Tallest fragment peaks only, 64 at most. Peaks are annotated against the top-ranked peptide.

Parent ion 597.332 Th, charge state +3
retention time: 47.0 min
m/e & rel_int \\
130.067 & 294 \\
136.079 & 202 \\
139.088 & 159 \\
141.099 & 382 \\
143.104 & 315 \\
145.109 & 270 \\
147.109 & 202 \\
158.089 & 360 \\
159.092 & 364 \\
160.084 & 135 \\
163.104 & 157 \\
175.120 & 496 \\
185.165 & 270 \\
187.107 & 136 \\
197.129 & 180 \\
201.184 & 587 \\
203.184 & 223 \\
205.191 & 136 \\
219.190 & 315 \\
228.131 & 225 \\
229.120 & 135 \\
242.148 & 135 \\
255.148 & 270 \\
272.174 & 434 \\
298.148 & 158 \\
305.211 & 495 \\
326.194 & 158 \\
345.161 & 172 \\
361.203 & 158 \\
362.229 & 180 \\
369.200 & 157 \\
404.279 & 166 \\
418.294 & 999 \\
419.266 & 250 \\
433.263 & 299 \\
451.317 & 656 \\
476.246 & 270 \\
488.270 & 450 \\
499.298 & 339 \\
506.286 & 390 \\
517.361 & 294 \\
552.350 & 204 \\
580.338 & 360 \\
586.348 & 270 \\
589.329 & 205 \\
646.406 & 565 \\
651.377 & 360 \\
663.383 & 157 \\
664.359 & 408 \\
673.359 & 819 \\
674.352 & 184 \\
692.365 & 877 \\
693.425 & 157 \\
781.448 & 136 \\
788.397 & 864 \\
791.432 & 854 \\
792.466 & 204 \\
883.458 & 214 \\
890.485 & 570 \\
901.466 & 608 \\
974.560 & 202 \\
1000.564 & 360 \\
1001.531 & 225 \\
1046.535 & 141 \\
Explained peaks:
175.12 y(1)
305.21 intact tag
418.29 b(1)
476.25 y(4)
517.36 b(2)
589.33 y(5)
646.41 b(3)
974.56 b(7)
Proposed sequence: [iTRAQ8plex]-LVEVGGDVQLDSVR [90%]
PTMs: an iTRAQ 8-plex tag on the N-terminus | Matched intensity: 17% | Bond coverage: 7 of 13 | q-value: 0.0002 | Organism: Homo sapiens | Neutral mass: 1788.974 Da | Residues the ladder does not order: V4-D7, V8-Q9, D11-V13

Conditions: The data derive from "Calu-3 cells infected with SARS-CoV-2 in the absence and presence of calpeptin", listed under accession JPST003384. Source species: Homo sapiens. Recorded for this sample: strain: Calu-3; material: cells. Digestion was done with trypsin. Mass spectrometer: TripleTOF 5600.